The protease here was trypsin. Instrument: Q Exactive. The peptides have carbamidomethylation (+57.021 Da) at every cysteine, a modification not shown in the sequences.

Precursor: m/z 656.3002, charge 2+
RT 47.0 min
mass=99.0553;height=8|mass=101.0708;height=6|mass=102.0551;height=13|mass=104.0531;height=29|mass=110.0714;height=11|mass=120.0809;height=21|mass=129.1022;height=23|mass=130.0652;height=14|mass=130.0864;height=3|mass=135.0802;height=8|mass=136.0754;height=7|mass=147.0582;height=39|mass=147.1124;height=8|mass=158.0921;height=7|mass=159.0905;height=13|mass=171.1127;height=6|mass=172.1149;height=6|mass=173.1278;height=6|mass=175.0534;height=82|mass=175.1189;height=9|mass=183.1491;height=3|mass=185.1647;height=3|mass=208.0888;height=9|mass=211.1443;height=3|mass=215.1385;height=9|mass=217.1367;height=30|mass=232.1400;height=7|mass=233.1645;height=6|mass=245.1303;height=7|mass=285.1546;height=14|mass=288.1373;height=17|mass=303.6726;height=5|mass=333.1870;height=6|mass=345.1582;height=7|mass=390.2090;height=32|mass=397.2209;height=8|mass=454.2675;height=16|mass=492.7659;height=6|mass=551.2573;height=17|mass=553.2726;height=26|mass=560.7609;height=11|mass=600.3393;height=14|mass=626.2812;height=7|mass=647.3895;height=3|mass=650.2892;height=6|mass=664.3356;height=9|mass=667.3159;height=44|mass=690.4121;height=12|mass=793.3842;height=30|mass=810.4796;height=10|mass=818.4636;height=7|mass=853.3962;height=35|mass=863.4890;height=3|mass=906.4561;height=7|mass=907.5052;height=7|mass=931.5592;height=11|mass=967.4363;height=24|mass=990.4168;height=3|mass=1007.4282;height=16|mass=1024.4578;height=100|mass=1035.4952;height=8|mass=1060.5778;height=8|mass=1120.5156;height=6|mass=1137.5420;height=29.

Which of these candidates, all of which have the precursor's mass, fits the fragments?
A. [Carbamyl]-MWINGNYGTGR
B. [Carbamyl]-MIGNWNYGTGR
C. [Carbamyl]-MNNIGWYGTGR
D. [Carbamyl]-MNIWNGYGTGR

B
b and y ions that find a matching peak: 8 for A, 13 for B, 7 for C and 7 for D.

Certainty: 0.90
Identified fragments: 175.12: y_1 | 232.14: y_2 | 333.19: y_3 | 390.21: y_4 | 553.27: y_5 | 667.32: y_6 | 853.40: y_7 | 967.44: y_8 | 1024.46: y_9 | 1137.54: y_10 | 175.05: b_1 | 288.14: b_2 | 345.16: b_3 | 158.09: y_1-NH3 | 650.29: y_6-NH3 | 1007.43: y_9-NH3 | 1120.52: y_10-NH3 | 560.76: y_10-NH3++ | 147.06: a_1 | 171.11: internal-IG | 285.15: internal-IGN | 104.05: M immonium | 136.08: Y immonium | 159.09: W immonium